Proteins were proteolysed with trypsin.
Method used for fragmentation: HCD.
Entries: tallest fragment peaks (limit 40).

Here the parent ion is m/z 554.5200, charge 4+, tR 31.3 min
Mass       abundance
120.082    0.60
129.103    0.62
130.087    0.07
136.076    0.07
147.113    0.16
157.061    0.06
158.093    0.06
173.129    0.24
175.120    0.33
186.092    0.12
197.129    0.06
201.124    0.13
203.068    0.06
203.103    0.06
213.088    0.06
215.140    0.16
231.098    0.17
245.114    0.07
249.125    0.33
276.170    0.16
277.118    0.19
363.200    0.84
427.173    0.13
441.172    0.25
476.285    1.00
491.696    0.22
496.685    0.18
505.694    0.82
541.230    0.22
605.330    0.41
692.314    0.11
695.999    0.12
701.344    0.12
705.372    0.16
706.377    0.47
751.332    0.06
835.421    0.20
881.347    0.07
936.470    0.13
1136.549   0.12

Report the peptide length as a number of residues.
20 amino acid residues.

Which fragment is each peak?
175.120,y1
276.170,y2
363.200,y3
476.285,y4
605.330,y5
706.377,y6
835.421,y7
936.470,y8
1136.549,y10
701.344,y19+++
201.124,b2
158.093,y1-NH3
173.129,a2
203.068,int(SD)
203.103,int(ET-CO)
213.088,int(ET-H2O)
231.098,int(ET)
249.125,int(TF)
120.082,F immonium

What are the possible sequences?
LSDGTFKDSKAETETEISTR (prob. 90%)

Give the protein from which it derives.
TRAF3-interacting protein 1 (TRAF3IP1, Q8TDR0), residues 316 to 335.

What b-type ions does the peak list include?
b2.

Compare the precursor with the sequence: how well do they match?
theoretical_mz=554.5236; error=-6.4 ppm.

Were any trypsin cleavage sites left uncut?
The number of missed sites is 2: after K7 and K10.